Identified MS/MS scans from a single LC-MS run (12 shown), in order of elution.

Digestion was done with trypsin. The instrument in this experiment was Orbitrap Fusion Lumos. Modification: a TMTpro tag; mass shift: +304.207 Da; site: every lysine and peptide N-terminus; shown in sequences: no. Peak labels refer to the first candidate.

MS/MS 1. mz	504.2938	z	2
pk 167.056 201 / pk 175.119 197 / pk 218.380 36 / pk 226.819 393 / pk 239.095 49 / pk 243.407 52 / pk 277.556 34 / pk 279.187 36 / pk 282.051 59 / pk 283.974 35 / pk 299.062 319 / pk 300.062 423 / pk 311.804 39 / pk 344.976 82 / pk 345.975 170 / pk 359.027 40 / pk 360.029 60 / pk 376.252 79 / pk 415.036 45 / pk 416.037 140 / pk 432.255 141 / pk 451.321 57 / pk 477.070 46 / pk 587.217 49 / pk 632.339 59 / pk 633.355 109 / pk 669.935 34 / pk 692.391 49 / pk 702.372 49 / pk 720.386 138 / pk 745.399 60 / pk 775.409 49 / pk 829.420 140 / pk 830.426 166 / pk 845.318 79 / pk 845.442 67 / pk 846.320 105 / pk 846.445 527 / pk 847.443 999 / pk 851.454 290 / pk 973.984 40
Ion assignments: 175.12 y1, 432.26 y4, 632.34 y6, 376.25 b1, 633.36 b4, 720.39 b5, 702.37 b5-H2O, 692.39 a5
Likeliest peptide: AAEGSLR (prob. 90%)
Formula: C36[13C]7H75N11[15N]2O14
Calculated mass: 1006.5732 Da
Precursor mass error: -0.2 ppm
Backbone bonds with an ion: 5 of 6
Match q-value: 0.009
Neutral mass: 1006.573 Da

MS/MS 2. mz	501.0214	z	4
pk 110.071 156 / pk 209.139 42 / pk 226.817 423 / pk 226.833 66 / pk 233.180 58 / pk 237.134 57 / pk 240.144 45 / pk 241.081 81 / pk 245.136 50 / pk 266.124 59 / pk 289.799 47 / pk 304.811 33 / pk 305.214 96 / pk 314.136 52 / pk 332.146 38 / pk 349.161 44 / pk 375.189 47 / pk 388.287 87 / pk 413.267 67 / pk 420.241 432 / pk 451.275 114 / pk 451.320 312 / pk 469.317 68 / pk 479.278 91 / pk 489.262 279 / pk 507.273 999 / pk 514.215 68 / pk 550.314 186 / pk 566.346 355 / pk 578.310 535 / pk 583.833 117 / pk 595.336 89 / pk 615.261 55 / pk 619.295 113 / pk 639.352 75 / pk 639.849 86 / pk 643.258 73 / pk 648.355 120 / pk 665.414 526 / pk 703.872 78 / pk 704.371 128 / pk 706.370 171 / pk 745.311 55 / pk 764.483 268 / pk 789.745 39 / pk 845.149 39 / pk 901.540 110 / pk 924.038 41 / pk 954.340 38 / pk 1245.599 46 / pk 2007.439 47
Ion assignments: 451.32 y1, 566.35 y2, 665.41 y3, 764.48 y4, 901.54 y5, 451.28 y5²⁺, 583.83 y8²⁺, 648.36 y9²⁺, 420.24 b1, 507.27 b2, 578.31 b3, 706.37 b4, 619.30 b9²⁺, 639.35 y9-H2O²⁺, 703.87 y10-NH3²⁺, 489.26 b2-H2O, 479.28 a2, 550.31 a3, 209.14 int. HV-CO, 237.13 int. HV, 266.12 int. AGH, 332.15 int. GHH, 110.07 immonium H, 305.21 tag ion, 639.85 y9-H2O²⁺ M+1, 704.37 y10-NH3²⁺ M+1
Likeliest peptide: DSAQEAGHHVVDK (prob. 99%)
Formula: C73[13C]14H139N21[15N]4O28
Calculated mass: 2000.0572 Da
Precursor mass error: -0.4 ppm
Backbone bonds with an ion: 10 of 12
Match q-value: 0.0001
Neutral mass: 2000.056 Da

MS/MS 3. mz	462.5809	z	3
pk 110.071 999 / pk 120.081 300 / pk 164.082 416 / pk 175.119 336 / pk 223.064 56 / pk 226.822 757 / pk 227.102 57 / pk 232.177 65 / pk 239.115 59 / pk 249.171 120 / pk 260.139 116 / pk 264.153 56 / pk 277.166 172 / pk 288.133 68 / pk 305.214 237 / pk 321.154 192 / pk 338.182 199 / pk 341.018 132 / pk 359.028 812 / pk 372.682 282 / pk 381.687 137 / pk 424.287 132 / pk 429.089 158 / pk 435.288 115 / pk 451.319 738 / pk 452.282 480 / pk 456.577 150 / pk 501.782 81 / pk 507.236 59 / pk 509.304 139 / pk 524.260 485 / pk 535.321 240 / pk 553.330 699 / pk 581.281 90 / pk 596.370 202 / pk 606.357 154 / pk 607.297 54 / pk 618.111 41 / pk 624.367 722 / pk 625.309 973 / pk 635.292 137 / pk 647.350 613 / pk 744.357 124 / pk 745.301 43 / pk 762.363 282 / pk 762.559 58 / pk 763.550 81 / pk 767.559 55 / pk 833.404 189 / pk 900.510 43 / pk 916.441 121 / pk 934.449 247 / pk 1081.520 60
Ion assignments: 175.12 y1, 338.18 y2, 524.26 y3, 625.31 y4, 762.36 y5, 381.69 y5²⁺, 833.40 y6, 934.45 y7, 452.28 b1, 553.33 b2, 624.37 b3, 321.15 y2-NH3, 507.24 y3-NH3, 607.30 y4-H2O, 744.36 y5-H2O, 372.68 y5-H2O²⁺, 916.44 y7-H2O, 535.32 b2-H2O, 606.36 b3-H2O, 424.29 a1, 596.37 a3, 456.58 precursor-H2O³⁺, 239.12 int. HT, 260.14 int. TW-CO, 288.13 int. TW, 110.07 immonium H, 120.08 immonium F, 305.21 tag ion
Likeliest peptide: FTAHTWYR (prob. 99%)
Formula: C60[13C]7H93N15[15N]2O15
Calculated mass: 1384.7213 Da
Precursor mass error: -0.3 ppm
Backbone bonds with an ion: 7 of 7
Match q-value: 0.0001
Neutral mass: 1384.721 Da

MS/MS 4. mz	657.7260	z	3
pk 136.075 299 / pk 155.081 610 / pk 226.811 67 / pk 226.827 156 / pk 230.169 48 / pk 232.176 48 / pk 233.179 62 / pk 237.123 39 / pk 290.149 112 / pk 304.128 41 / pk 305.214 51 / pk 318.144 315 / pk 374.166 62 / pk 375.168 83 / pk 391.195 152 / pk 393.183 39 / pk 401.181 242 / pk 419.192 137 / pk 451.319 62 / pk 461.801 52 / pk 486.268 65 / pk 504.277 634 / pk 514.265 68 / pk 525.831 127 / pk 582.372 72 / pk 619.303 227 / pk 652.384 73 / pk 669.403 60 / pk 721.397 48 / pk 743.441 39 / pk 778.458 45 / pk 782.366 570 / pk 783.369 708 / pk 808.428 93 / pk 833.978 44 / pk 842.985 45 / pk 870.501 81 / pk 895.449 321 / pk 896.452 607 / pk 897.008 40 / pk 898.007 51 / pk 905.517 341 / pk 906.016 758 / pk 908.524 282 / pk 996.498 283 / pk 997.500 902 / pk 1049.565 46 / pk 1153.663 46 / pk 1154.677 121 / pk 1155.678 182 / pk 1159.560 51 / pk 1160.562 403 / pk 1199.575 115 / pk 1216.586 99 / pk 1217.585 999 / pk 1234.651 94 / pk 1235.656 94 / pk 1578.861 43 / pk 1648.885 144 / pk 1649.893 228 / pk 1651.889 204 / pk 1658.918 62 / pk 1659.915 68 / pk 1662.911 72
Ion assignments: 721.40 y6, 808.43 y7, 1049.57 y9, 1234.65 y11, 461.80 b3²⁺, 525.83 b4²⁺, 582.37 b5²⁺, 669.40 b7²⁺, 778.46 b9²⁺, 833.98 b10-NH3²⁺, 305.21 tag ion, 1235.66 y11 M+1
Likeliest peptide: KGQQLSSFAQLR (prob. 90%)
Formula: C75[13C]14H149N21[15N]4O24
Calculated mass: 1970.1558 Da
Precursor mass error: +0.2 ppm
Backbone bonds with an ion: 7 of 11
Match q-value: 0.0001
Neutral mass: 1970.156 Da

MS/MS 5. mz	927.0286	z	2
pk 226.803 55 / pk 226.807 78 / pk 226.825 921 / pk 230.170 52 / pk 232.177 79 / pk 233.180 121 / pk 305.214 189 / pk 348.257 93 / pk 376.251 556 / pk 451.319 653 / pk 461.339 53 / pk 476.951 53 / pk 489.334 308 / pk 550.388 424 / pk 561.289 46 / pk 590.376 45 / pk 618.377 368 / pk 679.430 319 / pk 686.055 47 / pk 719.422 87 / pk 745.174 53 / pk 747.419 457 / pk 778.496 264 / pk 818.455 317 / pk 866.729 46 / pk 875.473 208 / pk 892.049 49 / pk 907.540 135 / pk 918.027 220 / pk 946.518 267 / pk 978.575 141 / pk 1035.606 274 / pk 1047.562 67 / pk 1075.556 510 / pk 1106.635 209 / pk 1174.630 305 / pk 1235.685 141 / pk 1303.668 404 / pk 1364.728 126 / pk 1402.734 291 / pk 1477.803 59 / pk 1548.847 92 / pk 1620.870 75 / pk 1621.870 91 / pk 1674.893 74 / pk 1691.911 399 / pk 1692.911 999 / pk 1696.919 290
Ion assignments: 451.32 y1, 550.39 y2, 679.43 y3, 778.50 y4, 907.54 y5, 978.58 y6, 1035.61 y7, 1106.64 y8, 1235.69 y9, 1364.73 y10, 1477.80 y11, 376.25 b1, 489.33 b2, 618.38 b3, 747.42 b4, 818.46 b5, 875.47 b6, 946.52 b7, 1075.56 b8, 1174.63 b9, 1303.67 b10, 1402.73 b11, 348.26 a1, 461.34 a2, 590.38 a3, 719.42 a4, 1047.56 a8, 918.03 precursor-H2O²⁺, 305.21 tag ion
Likeliest peptide: ALEEAGAEVEVK (prob. 99%)
Formula: C69[13C]14H139N15[15N]4O27
Calculated mass: 1852.0439 Da
Precursor mass error: -0.7 ppm
Backbone bonds with an ion: 11 of 11
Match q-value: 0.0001
Neutral mass: 1852.043 Da

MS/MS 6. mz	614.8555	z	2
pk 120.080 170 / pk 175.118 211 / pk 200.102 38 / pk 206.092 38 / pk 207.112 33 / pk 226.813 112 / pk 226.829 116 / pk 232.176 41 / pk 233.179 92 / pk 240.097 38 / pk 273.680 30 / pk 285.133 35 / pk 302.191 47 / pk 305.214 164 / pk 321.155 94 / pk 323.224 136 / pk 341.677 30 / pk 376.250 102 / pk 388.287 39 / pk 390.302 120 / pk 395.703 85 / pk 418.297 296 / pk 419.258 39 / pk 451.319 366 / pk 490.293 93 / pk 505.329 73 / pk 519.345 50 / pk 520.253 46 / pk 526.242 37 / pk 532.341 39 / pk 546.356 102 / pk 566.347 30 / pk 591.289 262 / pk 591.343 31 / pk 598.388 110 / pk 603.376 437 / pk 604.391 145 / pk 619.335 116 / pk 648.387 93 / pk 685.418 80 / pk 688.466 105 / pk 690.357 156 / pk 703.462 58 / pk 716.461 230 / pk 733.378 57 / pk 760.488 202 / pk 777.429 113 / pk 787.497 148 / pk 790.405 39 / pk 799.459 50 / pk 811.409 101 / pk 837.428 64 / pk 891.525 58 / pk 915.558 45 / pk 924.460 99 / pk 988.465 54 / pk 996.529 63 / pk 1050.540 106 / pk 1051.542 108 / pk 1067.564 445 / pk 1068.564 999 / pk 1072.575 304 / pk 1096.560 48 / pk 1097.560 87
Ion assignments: 175.12 y1, 526.24 y4, 811.41 y7, 418.30 b1, 505.33 b2, 604.39 b3, 703.46 b4, 760.49 b5, 891.53 b6, 321.16 y2-NH3, 390.30 a1, 305.21 tag ion
Likeliest peptide: ISVVGMYR (prob. 99%)
Formula: C49[13C]7H94N12[15N]2O14S
Calculated mass: 1227.6970 Da
Precursor mass error: -0.5 ppm
Backbone bonds with an ion: 7 of 7
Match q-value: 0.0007
Neutral mass: 1227.696 Da
Likely also present: LQGIAQQNSFK, charge 3, m/z 614.70; its peaks: 451.32 y1, 546.36 b2, 598.39 y2, 603.38 b3, 685.42 y3, 716.46 b4, 787.50 b5, 799.46 y4, 915.56 b6

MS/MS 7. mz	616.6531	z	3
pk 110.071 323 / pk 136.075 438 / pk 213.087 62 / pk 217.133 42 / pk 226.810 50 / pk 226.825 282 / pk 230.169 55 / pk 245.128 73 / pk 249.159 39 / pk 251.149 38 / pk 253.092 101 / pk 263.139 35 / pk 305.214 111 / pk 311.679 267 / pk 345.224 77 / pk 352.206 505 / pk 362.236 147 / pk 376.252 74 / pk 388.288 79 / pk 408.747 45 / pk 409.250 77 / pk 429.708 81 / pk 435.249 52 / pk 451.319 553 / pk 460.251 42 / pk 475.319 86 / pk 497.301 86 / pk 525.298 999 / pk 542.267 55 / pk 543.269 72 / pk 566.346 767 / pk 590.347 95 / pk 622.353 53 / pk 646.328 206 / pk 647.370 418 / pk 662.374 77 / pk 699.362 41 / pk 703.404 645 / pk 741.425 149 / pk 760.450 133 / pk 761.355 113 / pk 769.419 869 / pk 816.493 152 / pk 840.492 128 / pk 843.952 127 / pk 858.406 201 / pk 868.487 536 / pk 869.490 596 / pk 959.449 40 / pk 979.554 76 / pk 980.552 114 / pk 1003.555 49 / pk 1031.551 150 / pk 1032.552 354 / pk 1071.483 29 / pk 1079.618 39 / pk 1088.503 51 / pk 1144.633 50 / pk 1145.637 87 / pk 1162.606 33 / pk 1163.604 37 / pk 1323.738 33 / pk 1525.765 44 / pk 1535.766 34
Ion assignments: 345.22 y3, 460.25 y4, 646.33 y5, 761.36 y6, 858.41 y7, 429.71 y7²⁺, 959.45 y8, 1088.50 y9, 376.25 b1, 475.32 b2, 590.35 b3, 647.37 b4, 760.45 b5, 1071.48 y9-NH3, 305.21 tag ion
Likeliest peptide: AVDGIETPDWDAVR (prob. 90%)
Formula: C75[13C]7H127N19[15N]2O27
Calculated mass: 1846.9386 Da
Precursor mass error: -0.6 ppm
Backbone bonds with an ion: 11 of 13
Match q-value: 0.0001
Neutral mass: 1846.937 Da
Likely also present: GYPFVYLHDK, charge 3, m/z 616.35; its peaks: 451.32 y1, 525.30 b2, 566.35 y2, 622.35 b3, 703.40 y3, 769.42 b4, 816.49 y4, 868.49 b5, 979.55 y5, 1031.55 b6, 1144.63 b7

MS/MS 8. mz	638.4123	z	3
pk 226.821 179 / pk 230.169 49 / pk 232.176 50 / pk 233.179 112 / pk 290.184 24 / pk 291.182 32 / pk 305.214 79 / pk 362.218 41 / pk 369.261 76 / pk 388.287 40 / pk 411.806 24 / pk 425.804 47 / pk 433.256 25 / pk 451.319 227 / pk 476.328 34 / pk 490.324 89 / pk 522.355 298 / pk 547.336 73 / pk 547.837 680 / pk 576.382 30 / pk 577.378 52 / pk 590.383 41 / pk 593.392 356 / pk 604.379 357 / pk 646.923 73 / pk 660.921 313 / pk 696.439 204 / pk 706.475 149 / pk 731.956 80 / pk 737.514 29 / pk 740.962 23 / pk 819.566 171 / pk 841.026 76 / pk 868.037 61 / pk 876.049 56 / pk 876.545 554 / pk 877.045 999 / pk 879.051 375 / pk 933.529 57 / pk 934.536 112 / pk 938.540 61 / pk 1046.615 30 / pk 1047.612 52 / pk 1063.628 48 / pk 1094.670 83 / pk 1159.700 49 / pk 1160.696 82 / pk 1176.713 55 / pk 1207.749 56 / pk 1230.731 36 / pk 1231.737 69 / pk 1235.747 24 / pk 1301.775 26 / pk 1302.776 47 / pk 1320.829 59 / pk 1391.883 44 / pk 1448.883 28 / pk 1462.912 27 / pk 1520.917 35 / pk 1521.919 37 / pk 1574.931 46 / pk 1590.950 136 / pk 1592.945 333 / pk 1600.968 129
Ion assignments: 451.32 y1, 522.36 y2, 593.39 y3, 706.48 y4, 819.57 y5, 1063.63 y7, 1176.71 y8, 737.51 b1, 369.26 b1²⁺, 425.80 b2²⁺, 490.32 b3²⁺, 1094.67 b4, 547.84 b4²⁺, 1207.75 b5, 604.38 b5²⁺, 1320.83 b6, 660.92 b6²⁺, 696.44 b7²⁺, 1462.91 b8, 731.96 b8²⁺, 305.21 tag ion
Likeliest peptide: KLEDLLAAK (prob. 99%)
Formula: C69[13C]21H156N14[15N]6O23
Calculated mass: 1912.2179 Da
Precursor mass error: -1.5 ppm
Backbone bonds with an ion: 8 of 8
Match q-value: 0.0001
Neutral mass: 1912.215 Da

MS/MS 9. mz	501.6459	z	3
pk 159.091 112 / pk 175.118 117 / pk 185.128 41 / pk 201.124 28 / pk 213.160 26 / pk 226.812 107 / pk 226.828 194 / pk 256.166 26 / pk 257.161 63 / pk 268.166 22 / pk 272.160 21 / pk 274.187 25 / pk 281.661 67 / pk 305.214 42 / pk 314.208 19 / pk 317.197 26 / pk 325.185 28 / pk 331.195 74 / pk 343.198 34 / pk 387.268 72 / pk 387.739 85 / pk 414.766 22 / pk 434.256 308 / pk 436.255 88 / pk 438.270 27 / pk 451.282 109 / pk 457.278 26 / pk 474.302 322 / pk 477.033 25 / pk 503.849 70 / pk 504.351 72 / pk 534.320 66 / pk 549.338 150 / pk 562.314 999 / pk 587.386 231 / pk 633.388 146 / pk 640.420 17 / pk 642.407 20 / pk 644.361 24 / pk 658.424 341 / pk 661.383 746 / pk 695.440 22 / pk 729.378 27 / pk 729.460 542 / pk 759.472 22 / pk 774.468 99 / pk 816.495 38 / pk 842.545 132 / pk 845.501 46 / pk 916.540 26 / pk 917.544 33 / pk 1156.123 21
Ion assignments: 175.12 y1, 274.19 y2, 387.27 y3, 474.30 y4, 587.39 y5, 658.42 y6, 729.46 y7, 842.55 y8, 434.26 b1, 562.31 b2, 661.38 b3, 774.47 b4, 845.50 b5, 916.54 b6, 257.16 y2-NH3, 457.28 y4-NH3, 644.36 b3-NH3, 534.32 a2, 633.39 a3, 185.13 int. LA, 201.12 int. IS, 213.16 int. VL, 256.17 int. LAA, 272.16 int. AIS, 314.21 int. ISL, 343.20 int. AAIS, 305.21 tag ion
Likeliest peptide: EQVLAAISLVR (prob. 99%)
Formula: C61[13C]7H120N16[15N]2O19
Calculated mass: 1501.9153 Da
Precursor mass error: +0.4 ppm
Backbone bonds with an ion: 10 of 10
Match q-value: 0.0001
Neutral mass: 1501.916 Da

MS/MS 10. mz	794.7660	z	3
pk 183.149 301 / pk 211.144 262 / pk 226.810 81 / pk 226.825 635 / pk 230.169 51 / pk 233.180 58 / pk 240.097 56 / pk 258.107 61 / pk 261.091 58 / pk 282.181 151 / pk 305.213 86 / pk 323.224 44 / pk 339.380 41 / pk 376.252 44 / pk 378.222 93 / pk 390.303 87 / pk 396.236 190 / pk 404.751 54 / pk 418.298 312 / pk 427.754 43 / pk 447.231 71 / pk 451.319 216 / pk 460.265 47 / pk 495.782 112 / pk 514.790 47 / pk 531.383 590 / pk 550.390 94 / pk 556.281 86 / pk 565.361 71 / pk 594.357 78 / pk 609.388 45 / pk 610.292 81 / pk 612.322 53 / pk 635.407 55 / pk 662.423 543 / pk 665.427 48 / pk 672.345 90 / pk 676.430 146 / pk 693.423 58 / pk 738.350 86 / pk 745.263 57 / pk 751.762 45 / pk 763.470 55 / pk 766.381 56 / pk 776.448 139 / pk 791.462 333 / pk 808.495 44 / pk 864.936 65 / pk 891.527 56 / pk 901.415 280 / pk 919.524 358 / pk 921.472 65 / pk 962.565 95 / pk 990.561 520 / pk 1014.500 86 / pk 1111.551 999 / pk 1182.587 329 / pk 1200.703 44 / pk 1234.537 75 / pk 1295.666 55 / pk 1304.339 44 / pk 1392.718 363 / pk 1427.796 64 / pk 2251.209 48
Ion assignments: 447.23 y4, 610.29 y5, 738.35 y6, 901.42 y7, 1014.50 y8, 1111.55 y9, 556.28 y9²⁺, 1182.59 y10, 1295.67 y11, 1392.72 y12, 418.30 b1, 531.38 b2, 662.42 b3, 791.46 b4, 919.52 b5, 990.56 b6, 1200.70 b8, 390.30 a1, 763.47 a4, 891.53 a5, 962.57 a6, 183.15 int. PI-CO, 211.14 int. PI, 240.10 int. EQ-H2O, 258.11 int. EQ, 261.09 int. ME, 282.18 int. API, 766.38 int. PIYQYT, 305.21 tag ion
Likeliest peptide: ILMEQAPIAPIYQYTNGR (prob. 99%)
Formula: C102[13C]7H173N25[15N]2O30S
Calculated mass: 2381.2738 Da
Precursor mass error: +1.0 ppm
Backbone bonds with an ion: 14 of 17
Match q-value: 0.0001
Neutral mass: 2381.276 Da

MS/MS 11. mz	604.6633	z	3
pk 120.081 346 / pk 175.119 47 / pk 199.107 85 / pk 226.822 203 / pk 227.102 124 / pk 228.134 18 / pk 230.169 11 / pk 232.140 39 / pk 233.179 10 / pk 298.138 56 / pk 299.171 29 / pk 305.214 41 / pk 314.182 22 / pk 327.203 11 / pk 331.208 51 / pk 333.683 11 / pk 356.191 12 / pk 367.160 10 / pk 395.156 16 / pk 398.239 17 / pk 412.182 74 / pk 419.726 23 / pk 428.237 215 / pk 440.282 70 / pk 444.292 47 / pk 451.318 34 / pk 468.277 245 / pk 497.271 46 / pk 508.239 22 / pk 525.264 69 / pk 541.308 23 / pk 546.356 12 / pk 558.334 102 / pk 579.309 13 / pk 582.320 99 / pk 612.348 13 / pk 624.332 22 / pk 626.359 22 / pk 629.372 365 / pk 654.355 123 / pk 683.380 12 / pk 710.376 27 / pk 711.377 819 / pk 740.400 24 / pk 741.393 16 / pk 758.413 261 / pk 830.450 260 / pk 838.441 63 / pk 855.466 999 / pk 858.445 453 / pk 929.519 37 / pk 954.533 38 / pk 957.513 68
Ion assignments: 175.12 y1, 232.14 y2, 331.21 y3, 444.29 y4, 558.33 y5, 629.37 y6, 758.41 y7, 855.47 y8, 428.24 y8²⁺, 954.53 y9, 468.28 b1, 654.36 b2, 711.38 b3, 858.45 b4, 957.51 b5, 314.18 y3-NH3, 541.31 y5-NH3, 612.35 y6-NH3, 740.40 y7-H2O, 741.39 y7-NH3, 838.44 y8-NH3, 419.73 y8-NH3²⁺, 440.28 a1, 626.36 a2, 683.38 a3, 830.45 a4, 929.52 a5, 199.11 int. PE-CO, 227.10 int. PE, 228.13 int. NL, 298.14 int. PEA, 299.17 int. ANL, 327.20 int. NLV, 398.24 int. ANLV, 412.18 int. PEAN, 525.26 int. PEANL, 624.33 int. PEANLV, 120.08 immonium F, 305.21 tag ion
Likeliest peptide: YWGFVPEANLVGR (prob. 99%)
Formula: C80[13C]7H127N19[15N]2O21
Calculated mass: 1810.9691 Da
Precursor mass error: -0.6 ppm
Backbone bonds with an ion: 12 of 12
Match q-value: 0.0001
Neutral mass: 1810.968 Da

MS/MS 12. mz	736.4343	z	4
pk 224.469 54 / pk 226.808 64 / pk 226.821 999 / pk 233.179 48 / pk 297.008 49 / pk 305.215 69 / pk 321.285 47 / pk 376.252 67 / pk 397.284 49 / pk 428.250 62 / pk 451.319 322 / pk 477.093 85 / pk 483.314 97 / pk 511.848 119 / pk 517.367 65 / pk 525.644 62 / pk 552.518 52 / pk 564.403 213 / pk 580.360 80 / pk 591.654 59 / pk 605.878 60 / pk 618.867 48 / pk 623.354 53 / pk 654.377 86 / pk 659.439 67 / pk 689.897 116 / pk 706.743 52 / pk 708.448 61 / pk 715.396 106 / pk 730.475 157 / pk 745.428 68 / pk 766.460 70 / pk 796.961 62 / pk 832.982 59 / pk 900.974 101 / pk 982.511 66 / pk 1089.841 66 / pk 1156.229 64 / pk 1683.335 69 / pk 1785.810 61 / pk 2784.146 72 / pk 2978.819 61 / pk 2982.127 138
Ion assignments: 451.32 y1, 564.40 y2, 376.25 b1, 618.87 b7²⁺, 654.38 b8²⁺, 689.90 b9²⁺, 796.96 b11²⁺, 305.22 tag ion
Likeliest peptide: AGNKGAEAALTALEM[+15.9949]INVLK (prob. 90%)
Formula: C111[13C]21H227N27[15N]6O38S
Calculated mass: 2941.7092 Da
Precursor mass error: -0.4 ppm
Backbone bonds with an ion: 7 of 19
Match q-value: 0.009
Neutral mass: 2941.708 Da